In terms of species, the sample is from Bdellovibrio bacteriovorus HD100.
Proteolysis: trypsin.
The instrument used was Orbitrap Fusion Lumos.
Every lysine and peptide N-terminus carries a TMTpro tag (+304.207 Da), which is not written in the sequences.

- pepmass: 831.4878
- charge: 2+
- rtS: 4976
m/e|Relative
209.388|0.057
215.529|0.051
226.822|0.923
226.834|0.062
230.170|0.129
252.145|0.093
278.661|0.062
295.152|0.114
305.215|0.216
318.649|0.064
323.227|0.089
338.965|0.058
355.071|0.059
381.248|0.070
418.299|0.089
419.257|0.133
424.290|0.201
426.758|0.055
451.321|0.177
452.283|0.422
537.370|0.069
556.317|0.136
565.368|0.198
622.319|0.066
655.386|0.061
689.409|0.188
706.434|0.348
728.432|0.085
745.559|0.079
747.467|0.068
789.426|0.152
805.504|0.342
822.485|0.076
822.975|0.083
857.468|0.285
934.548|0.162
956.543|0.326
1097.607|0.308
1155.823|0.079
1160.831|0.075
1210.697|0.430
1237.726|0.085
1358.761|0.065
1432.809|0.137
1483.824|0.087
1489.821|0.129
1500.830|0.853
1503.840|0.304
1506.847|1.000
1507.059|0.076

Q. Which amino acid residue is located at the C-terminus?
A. Arginine (R).

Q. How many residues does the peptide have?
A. 11 residues.

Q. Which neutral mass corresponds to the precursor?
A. 1660.961 Da, where the mass equals 2 times (m/z − 1.00728).

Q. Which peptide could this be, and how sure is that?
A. FIYEVPLALHR
Confidence: 0.99
Lower-ranked matches: nothing close

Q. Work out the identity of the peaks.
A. y(10) at 1210.697 | b(1) at 452.283 | y(6) at 706.434 | y(7) at 805.504 | b(5) at 956.543 | y(9) at 1097.607 | b(4) at 857.468 | whole tag at 305.215 | a(1) at 424.290 | b(2) at 565.368 | y(6)-NH3 at 689.409 | y(8) at 934.548 | y(2)-NH3 at 295.152 | b(8) at 1237.726 | b(3) at 728.432 | prec-NH3 2+ at 822.975 | prec-H2O 2+ at 822.485 | internal VPLA at 381.248 | a(2) at 537.370

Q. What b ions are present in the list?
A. b1, b2, b3, b4, b5 and b8.

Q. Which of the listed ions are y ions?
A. y6, y7, y8, y9 and y10.